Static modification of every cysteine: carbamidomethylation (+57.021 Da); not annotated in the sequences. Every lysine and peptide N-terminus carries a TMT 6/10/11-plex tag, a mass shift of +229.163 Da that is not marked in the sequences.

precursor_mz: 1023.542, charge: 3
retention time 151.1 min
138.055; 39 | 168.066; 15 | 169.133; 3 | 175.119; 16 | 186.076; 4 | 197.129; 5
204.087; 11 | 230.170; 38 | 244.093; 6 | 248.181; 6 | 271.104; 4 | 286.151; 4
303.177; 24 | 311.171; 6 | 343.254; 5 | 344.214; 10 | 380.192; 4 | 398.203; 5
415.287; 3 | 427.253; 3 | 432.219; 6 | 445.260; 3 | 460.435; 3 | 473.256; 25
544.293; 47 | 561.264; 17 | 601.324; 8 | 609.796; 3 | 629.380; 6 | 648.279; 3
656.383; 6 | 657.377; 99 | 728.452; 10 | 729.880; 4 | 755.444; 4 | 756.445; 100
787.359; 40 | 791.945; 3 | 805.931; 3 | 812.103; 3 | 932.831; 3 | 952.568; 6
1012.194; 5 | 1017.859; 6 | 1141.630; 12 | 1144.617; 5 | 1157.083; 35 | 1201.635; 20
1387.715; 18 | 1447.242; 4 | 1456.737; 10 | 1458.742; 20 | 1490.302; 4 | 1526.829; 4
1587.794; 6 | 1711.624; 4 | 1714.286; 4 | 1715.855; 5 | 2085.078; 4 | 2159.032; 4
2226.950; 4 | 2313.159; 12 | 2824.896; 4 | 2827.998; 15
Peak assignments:
y1 +R 175.119
y2 +Q 303.177
y3 +E 432.219
y4 +E 561.264
y6 +PE 787.359
y7 +K 1144.617
y8 +G 1201.635
y8 2+ 601.324
y9 +W 1387.715
y10 +A 1458.742
y10 2+ 729.880
y11 +E 1587.794
y12 +Q 1715.855
y18 2313.159
y18 2+ 1157.083
b1 +N 344.214
b2 +E 473.256
b3 +A 544.293
b4 +L 657.377
b5 +V 756.445
b7 +PV 952.568
b17 2+ 1141.630
y2-NH3 286.151
a2 445.260
a4 629.380
a5 728.452
precursor-NH3 3+ 1017.859
internal-VP-CO 169.133
internal-VP 197.129
internal-PVN 311.171
internal-PVNS 398.203
internal-GK 415.287
whole tag 230.170
Best match: NEALVPVNSSLQEAWGKPEEEQR (prob. 0.99)
Formula: C128[13C]8H216N34[15N]2O44
Calculated mass: 3067.5980 Da
Bond coverage: 17 of 22
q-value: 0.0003
Taxon: Homo sapiens
Neutral mass: 3067.604 Da
Residues the ladder does not order: P6-V7, N8-L11, P18-E19

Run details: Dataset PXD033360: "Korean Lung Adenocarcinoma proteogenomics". The sample analysed here came from Homo sapiens. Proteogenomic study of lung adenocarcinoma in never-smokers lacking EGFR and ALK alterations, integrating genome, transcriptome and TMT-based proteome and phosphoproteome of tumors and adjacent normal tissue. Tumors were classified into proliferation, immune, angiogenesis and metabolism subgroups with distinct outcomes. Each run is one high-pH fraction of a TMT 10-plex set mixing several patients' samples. Sample details: material: lung tissue; clinical group: never-smoker lung adenocarcinoma without EGFR or ALK alteration; extract: tryptic peptides, high-pH reversed-phase fraction, global proteome; fraction: 11. Proteins were subjected to digestion with trypsin. Instrument = Q Exactive; fragmentation = HCD.